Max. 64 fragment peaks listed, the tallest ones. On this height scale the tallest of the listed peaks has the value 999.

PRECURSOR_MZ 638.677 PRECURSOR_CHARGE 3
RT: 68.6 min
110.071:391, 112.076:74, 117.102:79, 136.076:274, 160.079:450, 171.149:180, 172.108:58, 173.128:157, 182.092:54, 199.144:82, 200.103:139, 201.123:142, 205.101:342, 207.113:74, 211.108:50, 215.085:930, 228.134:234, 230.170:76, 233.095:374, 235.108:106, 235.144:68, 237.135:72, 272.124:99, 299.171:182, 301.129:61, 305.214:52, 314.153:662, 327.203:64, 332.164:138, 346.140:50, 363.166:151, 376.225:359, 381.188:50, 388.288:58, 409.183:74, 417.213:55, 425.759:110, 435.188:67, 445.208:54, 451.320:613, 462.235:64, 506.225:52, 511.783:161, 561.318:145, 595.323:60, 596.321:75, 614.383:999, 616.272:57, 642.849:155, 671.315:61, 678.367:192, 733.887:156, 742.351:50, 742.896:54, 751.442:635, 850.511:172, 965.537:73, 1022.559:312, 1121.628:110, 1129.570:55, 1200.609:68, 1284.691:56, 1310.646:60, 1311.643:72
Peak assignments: 451.32 is y1, 614.38 is y2, 751.44 is y3, 376.23 is y3++, 850.51 is y4, 425.76 is y4++, 965.54 is y5, 1022.56 is y6, 511.78 is y6++, 1121.63 is y7, 561.32 is y7++, 1284.69 is y8, 642.85 is y8++, 678.37 is y9++, 233.10 is b2, 332.16 is b3, 733.89 is y10-NH3++, 215.09 is b2-H2O, 314.15 is b3-H2O, 205.10 is a2, 171.15 is VV-CO internal, 172.11 is QA-CO internal, 173.13 is TV-CO internal, 199.14 is VV internal, 200.10 is QA internal, 201.12 is TV internal, 207.11 is AY-CO internal, 228.13 is VQ internal, 235.11 is AY internal, 237.14 is VH internal, 272.12 is VGD internal, 299.17 is VQA internal, 301.13 is HY internal, 327.20 is VVQ internal, 363.17 is QAY internal, 409.18 is GDVH internal, 435.19 is YVGD internal, 462.24 is VQAY internal, 110.07 is immonium H, 136.08 is immonium Y, 305.21 is tag ion
Top candidate: MTVVQAYVGDVHYK[TMTpro]
Certainty: 99%
Modifications: a TMTpro tag on K14 | Elemental formula: C81[13C]7H137N19[15N]2O24S | Theoretical neutral mass: 1913.0042 Da | Explained intensity: 84% | Bonds covered: 11 of 13 | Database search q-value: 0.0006 | Species: Mus musculus | Measured neutral mass: 1913.009 Da | Order not fixed by the main ion series: M1-T2, V4-Q5

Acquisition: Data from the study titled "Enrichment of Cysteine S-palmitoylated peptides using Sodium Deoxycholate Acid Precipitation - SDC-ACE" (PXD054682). Species in the dataset: Acyrthosiphon pisum and Mus musculus. Sample details: material: tissue membrane protein fraction (pooled TMT mix of six tissues); tmt channels: kidney, heart, brain, liver, brown adipose tissue, white adipose tissue (2 replicates each), tissue mixture; extract: SDC-ACE enriched de-palmitoylated peptides; method: TMTpro labelling, high pH RP fractionation, Orbitrap Exploris 480, HCD; fraction: high pH fraction 04. The sample was digested using trypsin. Fragmentation = HCD.